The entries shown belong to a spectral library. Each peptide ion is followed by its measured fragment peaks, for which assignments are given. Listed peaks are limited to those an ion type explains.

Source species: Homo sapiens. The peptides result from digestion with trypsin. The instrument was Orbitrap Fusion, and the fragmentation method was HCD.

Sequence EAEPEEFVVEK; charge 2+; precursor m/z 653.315
	130.086   5% "y1-NH3"
	147.113   5% "y1"
	173.092   8% "a2"
	183.076   20% "b2-H2O"
	201.087   7% "b2"
	227.102   9% "EP internal"
	330.128   6% "b3"
	356.145   6% "EPE internal"
	375.222   7% "y3"
	474.290   6% "y4"
	488.752   100% "y8++"
	621.362   16% "y5"
	750.399   6% "y6"
	976.497   41% "y8"
Conf.: firm

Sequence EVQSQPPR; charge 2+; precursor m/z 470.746
	175.119   19% "y1"
	198.086   3% "QS-H2O internal"
	201.123   34% "a2"
	211.107   12% "b2-H2O"
	216.098   4% "QS internal"
	228.134   4% "VQ internal"
	229.117   4% "b2"
	272.171   3% "y2"
	339.165   29% "b3-H2O"
	347.684   23% "y6-H2O++"
	351.213   3% "y3-H2O"
	352.197   5% "y3-NH3"
	356.689   4% "y6++"
	357.176   3% "b3"
	369.223   100% "y3"
	497.282   10% "y4"
	584.314   70% "y5"
	695.345   10% "y6-NH3"
	712.372   33% "y6"
Conf.: firm

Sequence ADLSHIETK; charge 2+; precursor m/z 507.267
	129.102   33% "y1-H2O"
	130.086   18% "y1-NH3"
	147.113   30% "y1"
	159.076   15% "a2"
	187.071   21% "b2"
	230.149   16% "y2-H2O"
	248.160   90% "y2"
	300.155   11% "b3"
	314.173   23% "y5++"
	338.182   21% "LSH internal"
	357.692   29% "y6++"
	359.192   25% "y3-H2O"
	377.202   19% "y3"
	380.192   7% "HIE internal"
	405.229   9% "y7-H2O++"
	414.234   97% "y7++"
	451.266   7% "LSHI internal"
	467.224   18% "SHIE internal"
	471.748   43% "y8++"
	490.286   39% "y4"
	496.252   9% "a5"
	498.261   45% "parent-H2O++"
	524.246   20% "b5"
	609.335   7% "y5-H2O"
	627.346   52% "y5"
	637.330   18% "b6"
	714.378   100% "y6"
	766.372   53% "b7"
	827.461   29% "y7"
	849.412   10% "b8-H2O"
	867.418   11% "b8"
Conf.: firm